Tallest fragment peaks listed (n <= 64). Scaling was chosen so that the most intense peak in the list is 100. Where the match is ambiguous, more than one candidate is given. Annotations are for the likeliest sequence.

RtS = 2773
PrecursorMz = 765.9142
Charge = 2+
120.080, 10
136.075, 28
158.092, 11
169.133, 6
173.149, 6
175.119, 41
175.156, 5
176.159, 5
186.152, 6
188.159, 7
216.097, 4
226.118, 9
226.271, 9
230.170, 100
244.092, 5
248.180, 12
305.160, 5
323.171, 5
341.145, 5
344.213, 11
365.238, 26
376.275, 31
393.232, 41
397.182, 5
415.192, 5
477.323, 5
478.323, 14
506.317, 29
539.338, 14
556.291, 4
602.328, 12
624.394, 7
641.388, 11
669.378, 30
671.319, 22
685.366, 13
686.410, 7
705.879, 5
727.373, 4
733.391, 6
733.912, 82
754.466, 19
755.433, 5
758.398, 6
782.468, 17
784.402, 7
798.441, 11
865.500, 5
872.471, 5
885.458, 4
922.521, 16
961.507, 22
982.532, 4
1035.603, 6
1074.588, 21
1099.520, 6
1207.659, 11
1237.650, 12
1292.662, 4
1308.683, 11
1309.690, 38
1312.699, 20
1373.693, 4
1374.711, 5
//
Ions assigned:
ion	m/z
y1	175.119
y5	602.328
b1	393.232
b2	506.317
b3	669.378
b4	782.468
y1-NH3	158.092
y3-NH3	415.192
y6-CH4SO	685.366
y7-CH4SO	798.441
y8-CH4SO	961.507
y9-CH4SO	1074.588
b5-CH4SO	865.500
b6-CH4SO	922.521
b7-CH4SO	1035.603
a1	365.238
a2	478.323
a3	641.388
a4	754.466
precursor-CH4SO^2	733.912
imm Y	136.075
tag ion	230.170
First choice: [TMT6plex]-YIYIM[Oxidation]GIQER
Confidence: 0.99
PTMs: a TMT 6/10/11-plex tag on the N-terminus and oxidation on M5
Molecular formula: C67[13C]4H112N15[15N]O19S
Calculated mass: 1529.8115 Da
Mass error: +1.5 ppm
Share of listed intensity explained: 61%
Cleavages seen: 6 of 9
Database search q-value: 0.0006
Protein match: NAD-dependent malic enzyme, mitochondrial (ME2, P23368)
Species: Homo sapiens
Order not shown by the fragments: G6-E9

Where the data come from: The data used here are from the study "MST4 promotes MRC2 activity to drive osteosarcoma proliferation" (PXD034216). Sample source (organism): Homo sapiens. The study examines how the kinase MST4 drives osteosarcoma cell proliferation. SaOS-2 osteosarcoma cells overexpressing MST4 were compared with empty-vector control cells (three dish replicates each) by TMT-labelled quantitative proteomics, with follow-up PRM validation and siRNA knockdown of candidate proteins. Recorded for this sample: strain: SaOS-2; material: osteosarcoma cells; tmt mix: MST4 overexpression and empty vector control, three replicates each. Proteins were proteolysed with trypsin. Fragmentation by HCD; spectra measured on Orbitrap Fusion.